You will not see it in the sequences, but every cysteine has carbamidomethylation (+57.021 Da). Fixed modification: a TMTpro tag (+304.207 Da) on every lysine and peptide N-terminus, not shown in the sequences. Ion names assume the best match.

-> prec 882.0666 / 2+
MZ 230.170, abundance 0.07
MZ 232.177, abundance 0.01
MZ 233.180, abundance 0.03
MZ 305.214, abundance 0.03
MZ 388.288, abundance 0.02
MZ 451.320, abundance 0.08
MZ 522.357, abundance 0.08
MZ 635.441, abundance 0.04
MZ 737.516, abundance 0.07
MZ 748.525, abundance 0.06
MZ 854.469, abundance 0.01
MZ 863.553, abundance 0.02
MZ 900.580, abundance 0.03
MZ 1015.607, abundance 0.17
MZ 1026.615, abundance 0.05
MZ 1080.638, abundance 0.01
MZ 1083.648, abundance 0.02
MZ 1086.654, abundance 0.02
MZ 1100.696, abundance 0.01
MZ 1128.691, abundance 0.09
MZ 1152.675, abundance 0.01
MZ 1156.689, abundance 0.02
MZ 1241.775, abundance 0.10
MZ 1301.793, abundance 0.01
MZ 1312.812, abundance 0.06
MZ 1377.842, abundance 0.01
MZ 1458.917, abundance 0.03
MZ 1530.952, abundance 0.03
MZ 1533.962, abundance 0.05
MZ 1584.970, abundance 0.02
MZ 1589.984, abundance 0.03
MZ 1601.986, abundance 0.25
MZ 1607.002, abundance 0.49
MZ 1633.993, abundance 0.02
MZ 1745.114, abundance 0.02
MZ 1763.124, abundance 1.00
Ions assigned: y1 (451.32); y2 (522.36); y3 (635.44); y4 (748.53); y5 (863.55); y6 (1026.62); b1 (737.52); b2 (900.58); b3 (1015.61); b4 (1128.69); b5 (1241.78); b6 (1312.81); a4 (1100.70); p (1763.12); whole tag (305.21)
Assignment: KYDIIAK
Probability correct: 99%
Monoisotopic mass: 1762.1174 Da
Backbone bonds with an ion: 6 of 6
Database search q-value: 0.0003
From protein: Titin (TTN, A0A9F5I8Y1)
Location: 11710-11716
Organism: Python bivittatus
Observed mass: 1762.119 Da
Order not shown by the fragments: none

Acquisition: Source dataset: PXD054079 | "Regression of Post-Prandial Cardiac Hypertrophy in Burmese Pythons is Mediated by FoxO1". The sample analysed here came from Python bivittatus. Sample conditions: material: heart ventricle tissue; mixed: pooled feeding timepoints (TMT multiplex). Proteolysis was carried out with trypsin. Acquisition instrument: Q Exactive HF-X. Fragment m/z values are singly charged equivalents where a charge could be assigned, and as recorded otherwise.